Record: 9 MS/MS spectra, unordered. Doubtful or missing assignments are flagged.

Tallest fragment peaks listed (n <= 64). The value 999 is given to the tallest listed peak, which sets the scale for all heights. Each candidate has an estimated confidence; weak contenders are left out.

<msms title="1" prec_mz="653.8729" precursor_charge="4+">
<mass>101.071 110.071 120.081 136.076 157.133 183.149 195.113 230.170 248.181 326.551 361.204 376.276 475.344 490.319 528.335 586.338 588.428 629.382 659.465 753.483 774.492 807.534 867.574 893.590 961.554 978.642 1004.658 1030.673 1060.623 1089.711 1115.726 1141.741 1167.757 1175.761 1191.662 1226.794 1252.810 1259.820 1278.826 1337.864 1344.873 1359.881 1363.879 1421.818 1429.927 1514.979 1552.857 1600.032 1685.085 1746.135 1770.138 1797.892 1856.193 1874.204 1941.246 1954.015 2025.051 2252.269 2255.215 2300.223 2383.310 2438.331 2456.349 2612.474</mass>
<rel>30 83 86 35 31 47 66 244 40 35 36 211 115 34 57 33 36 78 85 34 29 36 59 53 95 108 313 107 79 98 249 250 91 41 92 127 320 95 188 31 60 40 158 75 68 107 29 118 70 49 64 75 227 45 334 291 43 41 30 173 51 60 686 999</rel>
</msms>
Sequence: (tmt)-MNK(tmt)EVMPSIQSLDALVK(tmt) and a sodium ion in place of a proton (+21.982 Da), position not fixed by the fragments (probable)
Source protein: Gastrokine-1 (GKN1, Q9NS71)
Position in protein: 86-102
Taxon: Homo sapiens
Ions assigned: 376.276 (y1), 475.344 (y2), 588.428 (y3), 659.465 (y4), 1421.818 (y11), 1552.857 (y12), 2252.269 (y16), 961.554 (b4), 1060.623 (b5), 1191.662 (b6), 1954.015 (b13), 2025.051 (b14), 2612.474 (parent), 101.071 (imm Q), 230.170 (intact tag)

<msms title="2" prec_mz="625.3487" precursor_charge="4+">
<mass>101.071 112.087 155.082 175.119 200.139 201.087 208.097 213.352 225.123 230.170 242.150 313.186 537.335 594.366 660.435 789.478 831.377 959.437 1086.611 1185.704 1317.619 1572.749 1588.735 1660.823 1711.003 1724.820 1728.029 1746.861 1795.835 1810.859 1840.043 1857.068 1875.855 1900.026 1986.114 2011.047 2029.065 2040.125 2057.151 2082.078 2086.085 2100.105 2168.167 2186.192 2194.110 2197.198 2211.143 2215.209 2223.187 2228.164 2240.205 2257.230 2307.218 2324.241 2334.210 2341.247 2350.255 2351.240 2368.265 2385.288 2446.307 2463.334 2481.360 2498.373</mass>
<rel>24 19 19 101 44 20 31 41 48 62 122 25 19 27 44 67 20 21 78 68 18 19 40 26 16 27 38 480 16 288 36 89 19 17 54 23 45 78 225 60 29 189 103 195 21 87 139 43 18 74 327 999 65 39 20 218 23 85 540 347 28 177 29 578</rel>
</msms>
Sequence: LQAEAEEQK(tmt)RPAEEQK(tmt)R (secure)
Mass error: +0.1 ppm
Share of listed intensity explained: 63%
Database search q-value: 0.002
Source protein: LIM domain only protein 7 (LMO7, Q8WWI1)
Position in protein: 1363-1379
Taxon: Homo sapiens
Ions assigned: 175.119 (y1), 660.435 (y3), 789.478 (y4), 1086.611 (y7), 1728.029 (y10), 1857.068 (y11), 1986.114 (y12), 2057.151 (y13), 2186.192 (y14), 2257.230 (y15), 2385.288 (y16), 242.150 (b2), 313.186 (b3), 2324.241 (b16), 1711.003 (y10-NH3), 1840.043 (y11-NH3), 2040.125 (y13-NH3), 2168.167 (y14-H2O), 2240.205 (y15-NH3), 2368.265 (y16-NH3), 225.123 (b2-NH3), 2307.218 (b16-NH3), 2498.373 (parent), 201.087 (internal AE), 101.071 (imm Q), 112.087 (imm R-NH3), 230.170 (intact tag)

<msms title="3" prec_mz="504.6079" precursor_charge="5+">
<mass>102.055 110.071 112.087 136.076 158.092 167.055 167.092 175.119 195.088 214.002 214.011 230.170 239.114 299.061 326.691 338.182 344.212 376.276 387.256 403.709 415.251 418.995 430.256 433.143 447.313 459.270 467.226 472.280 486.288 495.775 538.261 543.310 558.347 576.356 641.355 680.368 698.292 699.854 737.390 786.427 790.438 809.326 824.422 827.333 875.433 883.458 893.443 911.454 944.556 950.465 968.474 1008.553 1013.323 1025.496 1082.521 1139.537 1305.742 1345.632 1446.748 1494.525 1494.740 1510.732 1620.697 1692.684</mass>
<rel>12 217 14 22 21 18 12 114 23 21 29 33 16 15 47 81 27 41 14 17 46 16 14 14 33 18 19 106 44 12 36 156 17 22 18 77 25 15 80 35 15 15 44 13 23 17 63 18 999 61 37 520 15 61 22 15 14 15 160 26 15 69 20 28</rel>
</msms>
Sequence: (tmt)-NAAGHGSSGGGGGNTQDEC(cam)AEYR + a calcium ion in place of two protons (+37.947 Da) (site open) (probable)
Source protein: Serine protease inhibitor Kazal-type 5 (SPINK5, Q9NQ38)
Position in protein: 689-711
Taxon: Homo sapiens
Ions assigned: 175.119 (y1), 338.182 (y2), 467.226 (y3), 538.261 (y4), 698.292 (y5), 827.333 (y6), 1494.525 (y13), 344.212 (b1), 415.251 (b2), 486.288 (b3), 543.310 (b4), 680.368 (b5), 737.390 (b6), 824.422 (b7), 911.454 (b8), 968.474 (b9), 1025.496 (b10), 1082.521 (b11), 1139.537 (b12), 1692.684 (b17), 158.092 (y1-NH3), 809.326 (y6-H2O), 403.709 (b7-H2O^2+), 893.443 (b8-H2O), 950.465 (b9-H2O), 387.256 (a2), 883.458 (a8), 102.055 (imm E), 110.071 (imm H), 112.087 (imm R-NH3), 136.076 (imm Y), 230.170 (intact tag)

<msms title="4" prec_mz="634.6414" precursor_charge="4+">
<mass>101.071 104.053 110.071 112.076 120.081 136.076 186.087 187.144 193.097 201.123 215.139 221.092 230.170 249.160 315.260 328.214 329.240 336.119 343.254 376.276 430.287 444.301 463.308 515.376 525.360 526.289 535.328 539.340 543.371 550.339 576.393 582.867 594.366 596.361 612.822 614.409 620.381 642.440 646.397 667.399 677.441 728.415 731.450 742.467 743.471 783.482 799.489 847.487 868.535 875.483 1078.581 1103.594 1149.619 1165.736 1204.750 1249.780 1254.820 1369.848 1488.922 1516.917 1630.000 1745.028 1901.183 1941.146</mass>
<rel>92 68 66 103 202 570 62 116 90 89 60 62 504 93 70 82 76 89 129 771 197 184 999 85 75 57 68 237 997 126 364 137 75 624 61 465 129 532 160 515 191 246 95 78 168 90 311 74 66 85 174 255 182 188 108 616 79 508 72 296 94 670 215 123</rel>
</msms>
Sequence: (tmt)-ITVVPSAK(tmt)DFIDLTLSK(tmt) at M+1 (secure)
Share of listed intensity explained: 52%
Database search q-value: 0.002
Source protein: GTP-binding protein 4 (GTPBP4, Q9BZE4)
Position in protein: 9-25
Taxon: Homo sapiens
Ions assigned: 376.276 (y1), 463.308 (y2), 576.393 (y3), 677.441 (y4), 343.254 (b1), 444.301 (b2), 543.371 (b3), 642.440 (b4), 1254.820 (b8), 1369.848 (b9), 1516.917 (b10), 1630.000 (b11), 1745.028 (b12), 525.360 (b3-H2O), 1941.146 (b14-H2O), 315.260 (a1), 515.376 (a3), 1488.922 (a10), 187.144 (internal LT-CO), 201.123 (internal TV), 215.139 (internal LT), 728.415 (internal PSAK(tmt)D), 875.483 (internal PSAK(tmt)DF), 120.081 (imm F), 230.170 (intact tag)

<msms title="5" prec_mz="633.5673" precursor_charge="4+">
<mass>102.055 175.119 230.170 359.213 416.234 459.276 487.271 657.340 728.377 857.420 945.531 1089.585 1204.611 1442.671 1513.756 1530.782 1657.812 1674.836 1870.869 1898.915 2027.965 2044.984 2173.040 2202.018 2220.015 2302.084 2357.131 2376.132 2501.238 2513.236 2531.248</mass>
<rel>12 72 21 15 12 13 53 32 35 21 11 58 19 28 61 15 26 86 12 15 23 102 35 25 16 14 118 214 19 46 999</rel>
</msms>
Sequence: (tmt)-EGAP(ox)GAEGSP(ox)GRDGSP(ox)GAK(tmt)GDR (favoured)
Ions assigned: 175.119 (y1), 945.531 (y7), 1089.585 (y9), 1204.611 (y10), 1530.782 (y13), 1674.836 (y15), 2044.984 (y19), 2173.040 (y21), 359.213 (b1), 416.234 (b2), 487.271 (b3), 657.340 (b5), 728.377 (b6), 857.420 (b7), 1442.671 (b13), 2357.131 (b21), 1513.756 (y13-NH3), 1657.812 (y15-NH3), 2027.965 (y19-NH3), 459.276 (a3), 2531.248 (parent), 102.055 (imm E), 230.170 (intact tag)

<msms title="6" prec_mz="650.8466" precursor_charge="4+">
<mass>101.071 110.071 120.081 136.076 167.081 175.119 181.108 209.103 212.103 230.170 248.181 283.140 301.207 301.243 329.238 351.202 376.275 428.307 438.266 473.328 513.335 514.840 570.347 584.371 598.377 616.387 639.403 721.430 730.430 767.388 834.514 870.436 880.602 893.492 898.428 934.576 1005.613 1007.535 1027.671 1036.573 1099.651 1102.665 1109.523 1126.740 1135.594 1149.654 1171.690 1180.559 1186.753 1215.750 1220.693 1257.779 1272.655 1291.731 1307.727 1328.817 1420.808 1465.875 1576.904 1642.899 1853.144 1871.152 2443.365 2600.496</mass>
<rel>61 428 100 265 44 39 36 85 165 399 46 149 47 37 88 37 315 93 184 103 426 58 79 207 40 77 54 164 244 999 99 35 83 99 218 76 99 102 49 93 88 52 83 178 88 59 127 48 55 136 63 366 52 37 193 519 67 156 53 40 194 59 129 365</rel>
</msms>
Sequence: (tmt)-AHVDDMPNALSALSDLHAHK(tmt) (secure)
Mass error: -0.4 ppm
Share of listed intensity explained: 49%
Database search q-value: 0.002
Source protein: Hemoglobin subunit alpha (HBA1, P69905)
Position in protein: 72-91
Taxon: Homo sapiens
Peptide ends: one end was not made by the enzyme
Ions assigned: 376.275 (y1), 513.335 (y2), 584.371 (y3), 721.430 (y4), 834.514 (y5), 1036.573 (y7), 1149.654 (y8), 1220.693 (y9), 1307.727 (y10), 1420.808 (y11), 301.207 (b1), 438.266 (b2), 767.388 (b5), 898.428 (b6), 1109.523 (b8), 1180.559 (b9), 870.436 (a6), 181.108 (internal HA-CO), 209.103 (internal HA), 212.103 (internal PN), 283.140 (internal PNA), 110.071 (imm H), 230.170 (intact tag)

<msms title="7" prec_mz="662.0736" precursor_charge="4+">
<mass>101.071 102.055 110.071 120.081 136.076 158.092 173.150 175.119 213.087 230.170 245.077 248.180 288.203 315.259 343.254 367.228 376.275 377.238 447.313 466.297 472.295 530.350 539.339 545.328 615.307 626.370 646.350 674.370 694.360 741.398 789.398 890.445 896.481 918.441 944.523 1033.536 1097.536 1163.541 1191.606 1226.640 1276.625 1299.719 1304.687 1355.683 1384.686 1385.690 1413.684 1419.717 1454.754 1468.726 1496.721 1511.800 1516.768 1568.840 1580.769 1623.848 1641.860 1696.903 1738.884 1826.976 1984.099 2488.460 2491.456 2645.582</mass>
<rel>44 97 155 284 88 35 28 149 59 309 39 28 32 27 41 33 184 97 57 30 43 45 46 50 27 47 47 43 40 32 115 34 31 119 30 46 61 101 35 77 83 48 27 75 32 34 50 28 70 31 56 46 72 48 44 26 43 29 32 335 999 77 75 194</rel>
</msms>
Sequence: (tmt)-FPAEDEFPDLSAHN(deam)NHM(ox)AK(tmt) (uncertain) / (tmt)-FPAEDEFPDLSAHNN(deam)HM(ox)AK(tmt) (uncertain)
Positional isomers that this scan does not fully resolve.
Source protein: Creatine kinase B-type (CKB, P12277)
Position in protein: 14-32
Taxon: Homo sapiens
Ions assigned (first sequence): 376.275 (y1), 447.313 (y2), 1097.536 (y7), 1580.769 (y12), 377.238 (b1), 545.328 (b3), 674.370 (b4), 789.398 (b5), 918.441 (b6), 530.350 (y3-CH4SO), 896.481 (y6-CH4SO), 1033.536 (y7-CH4SO), 1191.606 (y9-CH4SO), 1304.687 (y10-CH4SO), 1419.717 (y11-CH4SO), 1516.768 (y12-CH4SO), 890.445 (a6), 102.055 (imm E), 110.071 (imm H), 120.081 (imm F), 230.170 (intact tag)

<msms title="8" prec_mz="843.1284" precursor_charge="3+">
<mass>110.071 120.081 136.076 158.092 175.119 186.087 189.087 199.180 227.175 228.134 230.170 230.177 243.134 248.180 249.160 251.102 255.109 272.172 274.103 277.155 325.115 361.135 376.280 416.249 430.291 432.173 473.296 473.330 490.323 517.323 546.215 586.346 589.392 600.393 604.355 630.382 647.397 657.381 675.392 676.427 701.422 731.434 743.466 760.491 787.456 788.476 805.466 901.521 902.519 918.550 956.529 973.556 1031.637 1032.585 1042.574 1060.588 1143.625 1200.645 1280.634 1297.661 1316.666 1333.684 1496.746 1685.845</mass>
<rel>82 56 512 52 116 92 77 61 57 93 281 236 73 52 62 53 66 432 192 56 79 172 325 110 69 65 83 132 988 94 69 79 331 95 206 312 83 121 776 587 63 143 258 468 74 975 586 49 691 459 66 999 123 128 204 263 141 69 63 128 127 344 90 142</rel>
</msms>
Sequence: (tmt)-SLSSAINASTGN(deam)YLLESVNK(tmt) (secure)
Mass error: +2.0 ppm
Share of listed intensity explained: 76%
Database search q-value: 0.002
Source protein: Plasminogen activator inhibitor 2 (SERPINB2, P05120)
Position in protein: 109-128
Taxon: Homo sapiens
Ions assigned: 376.280 (y1), 490.323 (y2), 589.392 (y3), 676.427 (y4), 805.466 (y5), 918.550 (y6), 1031.637 (y7), 430.291 (b2), 517.323 (b3), 604.355 (b4), 675.392 (b5), 788.476 (b6), 902.519 (b7), 973.556 (b8), 1060.588 (b9), 1333.684 (b12), 1496.746 (b13), 473.296 (y2-NH3), 787.456 (y5-H2O), 901.521 (y6-NH3), 586.346 (b4-H2O), 657.381 (b5-H2O), 956.529 (b8-NH3), 1042.574 (b9-H2O), 1143.625 (b10-H2O), 1200.645 (b11-H2O), 1316.666 (b12-NH3), 647.397 (a5), 158.092 (internal NA-CO), 186.087 (internal NA), 189.087 (internal ST), 199.180 (internal LL-CO), 227.175 (internal LL), 228.134 (internal IN), 243.134 (internal LE), 249.160 (internal YL-CO), 274.103 (internal TGN(deam)), 277.155 (internal YL), 361.135 (internal STGN(deam)), 136.076 (imm Y), 230.170 (intact tag)

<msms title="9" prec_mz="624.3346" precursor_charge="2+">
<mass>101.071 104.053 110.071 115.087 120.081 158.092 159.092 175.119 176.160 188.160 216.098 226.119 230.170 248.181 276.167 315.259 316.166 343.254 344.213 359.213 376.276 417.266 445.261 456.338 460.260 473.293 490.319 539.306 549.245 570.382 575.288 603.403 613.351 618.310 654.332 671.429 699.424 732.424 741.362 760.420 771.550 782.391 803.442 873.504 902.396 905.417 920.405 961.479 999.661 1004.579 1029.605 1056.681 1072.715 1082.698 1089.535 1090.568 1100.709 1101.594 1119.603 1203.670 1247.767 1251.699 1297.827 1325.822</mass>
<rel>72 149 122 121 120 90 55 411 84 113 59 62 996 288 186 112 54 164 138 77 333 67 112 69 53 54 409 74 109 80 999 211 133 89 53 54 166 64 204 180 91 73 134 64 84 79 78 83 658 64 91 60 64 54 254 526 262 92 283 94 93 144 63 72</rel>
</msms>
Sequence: (tmt)-ILNEMRDQ (uncertain)
Ions assigned: 549.245 (y4), 905.417 (y7), 343.254 (b1), 456.338 (b2), 570.382 (b3), 699.424 (b4), 1101.594 (b7), 315.259 (a1), 671.429 (a4), 101.071 (imm Q), 104.053 (imm M), 230.170 (intact tag)

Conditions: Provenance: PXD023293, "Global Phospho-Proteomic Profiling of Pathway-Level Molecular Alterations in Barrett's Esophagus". This sample is of Homo sapiens origin. Protease for the digest: trypsin. MS used: Q Exactive HF-X. Charge deconvolution was applied to those fragments whose charge was readable.